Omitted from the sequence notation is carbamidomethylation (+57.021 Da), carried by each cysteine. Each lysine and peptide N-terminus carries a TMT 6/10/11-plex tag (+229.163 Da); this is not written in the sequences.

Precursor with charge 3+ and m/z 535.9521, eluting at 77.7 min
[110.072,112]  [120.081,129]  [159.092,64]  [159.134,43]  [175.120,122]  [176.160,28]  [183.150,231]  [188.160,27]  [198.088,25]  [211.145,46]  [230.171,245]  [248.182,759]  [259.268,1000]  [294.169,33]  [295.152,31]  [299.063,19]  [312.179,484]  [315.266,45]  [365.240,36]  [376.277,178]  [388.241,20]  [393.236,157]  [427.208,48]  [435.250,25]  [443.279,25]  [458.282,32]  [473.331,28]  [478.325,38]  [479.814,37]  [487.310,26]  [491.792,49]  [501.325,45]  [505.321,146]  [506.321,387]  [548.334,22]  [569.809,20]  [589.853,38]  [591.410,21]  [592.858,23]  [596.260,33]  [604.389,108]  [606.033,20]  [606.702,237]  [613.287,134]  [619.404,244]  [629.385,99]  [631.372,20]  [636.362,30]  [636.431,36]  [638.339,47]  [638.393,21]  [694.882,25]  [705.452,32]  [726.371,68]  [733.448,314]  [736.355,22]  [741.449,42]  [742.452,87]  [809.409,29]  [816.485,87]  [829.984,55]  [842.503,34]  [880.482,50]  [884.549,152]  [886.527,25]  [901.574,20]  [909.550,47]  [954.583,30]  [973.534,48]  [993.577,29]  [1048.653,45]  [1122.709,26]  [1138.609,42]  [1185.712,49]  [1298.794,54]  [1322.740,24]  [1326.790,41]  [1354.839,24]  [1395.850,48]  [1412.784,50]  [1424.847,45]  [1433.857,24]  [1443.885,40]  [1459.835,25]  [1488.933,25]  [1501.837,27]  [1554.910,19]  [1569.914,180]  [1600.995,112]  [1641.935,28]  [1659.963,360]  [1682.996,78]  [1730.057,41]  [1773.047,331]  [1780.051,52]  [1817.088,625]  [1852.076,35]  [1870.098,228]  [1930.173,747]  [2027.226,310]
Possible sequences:
* YLLNM(ox)LWDHR | 99%
Elemental formula: C71[13C]4H113N18[15N]O18S | Precursor error: +0.5 ppm | Matched intensity: 26% | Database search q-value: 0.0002 | Organism: Bacillus subtilis | Precursor neutral mass: 1604.834 Da | Order not fixed by the main ion series: none
Peaks accounted for:
H immonium 110.072
W immonium 159.092
y1+ 175.120
tag ion 230.171
y2-H2O+ 294.169
y2-NH3+ 295.152
y2+ 312.179
a1+ 365.240
b1+ 393.236
y3+ 427.208
a2+ 478.325
b2+ 506.321
a3+ 591.410
y4-NH3+ 596.260
y4+ 613.287
b3+ 619.404
a4+ 705.452
y5+ 726.371
b4+ 733.448
y6-CH4SO+ 809.409
b5-CH4SO+ 816.485
b5+ 880.482
b6+ 993.577

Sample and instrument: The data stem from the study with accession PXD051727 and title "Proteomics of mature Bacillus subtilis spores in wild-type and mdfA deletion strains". Sample: Bacillus subtilis PY79. Experimental condition: strain: PY79; material: mature spores; extract: high pH reversed-phase peptide fraction; fraction: 7. Protein digestion was performed with trypsin. The mass spectrometer was Orbitrap Fusion.